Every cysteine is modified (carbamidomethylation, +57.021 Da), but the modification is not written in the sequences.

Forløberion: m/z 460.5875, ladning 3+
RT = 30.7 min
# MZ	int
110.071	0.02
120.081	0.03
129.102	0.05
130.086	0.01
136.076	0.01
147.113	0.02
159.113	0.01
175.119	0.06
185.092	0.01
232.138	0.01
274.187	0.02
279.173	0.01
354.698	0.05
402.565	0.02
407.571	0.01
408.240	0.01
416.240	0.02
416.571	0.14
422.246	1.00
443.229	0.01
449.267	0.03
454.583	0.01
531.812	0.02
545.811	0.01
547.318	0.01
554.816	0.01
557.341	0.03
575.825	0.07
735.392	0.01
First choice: DPGGRPSRPATLR (very likely)
Elemental formula: C57H98N22O18 | Theoretical neutral mass: 1378.7429 Da | Error: -1.6 ppm | Cleavages seen: 4 of 12 | Observed mass: 1378.741 Da
Peak identities: y1 (175.119), a2 (185.092), y5++ (279.173), y12+++ (422.246), y8++ (449.267), p-H2O+++ (454.583), y10-NH3++ (547.318), y5 (557.341), y11-NH3++ (575.825)

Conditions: Source species: Mus musculus. Experimental condition: strain: E14 mouse embryonic stem cells; material: cell lysate; genotype: stable expression of human PADI4; extract: cyclic peptide pull-down. Proteins were proteolysed with trypsin. Instrument = Q Exactive; fragmentation = HCD.